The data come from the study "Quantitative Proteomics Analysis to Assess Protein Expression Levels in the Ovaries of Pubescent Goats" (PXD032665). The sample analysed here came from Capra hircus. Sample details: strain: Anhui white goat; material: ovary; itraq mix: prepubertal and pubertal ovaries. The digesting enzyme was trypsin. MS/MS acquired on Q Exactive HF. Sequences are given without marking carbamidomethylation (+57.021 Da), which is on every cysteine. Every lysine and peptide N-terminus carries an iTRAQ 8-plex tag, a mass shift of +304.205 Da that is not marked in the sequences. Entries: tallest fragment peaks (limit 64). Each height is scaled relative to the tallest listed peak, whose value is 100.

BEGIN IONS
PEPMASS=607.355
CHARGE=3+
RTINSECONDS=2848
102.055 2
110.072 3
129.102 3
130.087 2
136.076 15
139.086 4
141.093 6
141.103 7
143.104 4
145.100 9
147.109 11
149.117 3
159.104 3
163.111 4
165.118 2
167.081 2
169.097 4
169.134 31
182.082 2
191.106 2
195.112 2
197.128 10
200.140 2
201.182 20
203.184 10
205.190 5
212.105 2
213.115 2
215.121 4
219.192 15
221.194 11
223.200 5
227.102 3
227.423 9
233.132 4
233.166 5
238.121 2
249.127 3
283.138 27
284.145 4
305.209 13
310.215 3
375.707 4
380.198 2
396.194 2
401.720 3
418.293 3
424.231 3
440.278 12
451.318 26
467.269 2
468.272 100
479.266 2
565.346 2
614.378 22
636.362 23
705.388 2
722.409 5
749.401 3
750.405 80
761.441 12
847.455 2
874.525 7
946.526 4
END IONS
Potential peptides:
1. YPANPVLFYK | 99%
Modifications: only the fixed ones | Intensity explained: 67% | Bond coverage: 8 of 9 | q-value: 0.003 | Species: Capra hircus | Observed mass: 1819.043 Da | Peptide ends: one end was not made by the enzyme | Order taken from the database: P2-A3
Annotated peaks:
136.08,imm. Y
141.10,int. PA-CO
169.10,int. PA
169.13,int. PV-CO
197.13,int. PV
283.14,int. PAN
305.21,intact tag
440.28,a1
451.32,y1
468.27,b1
614.38,y2
636.36,b3
722.41,a4
750.41,b4
761.44,y3
847.46,b5
874.53,y4
946.53,b6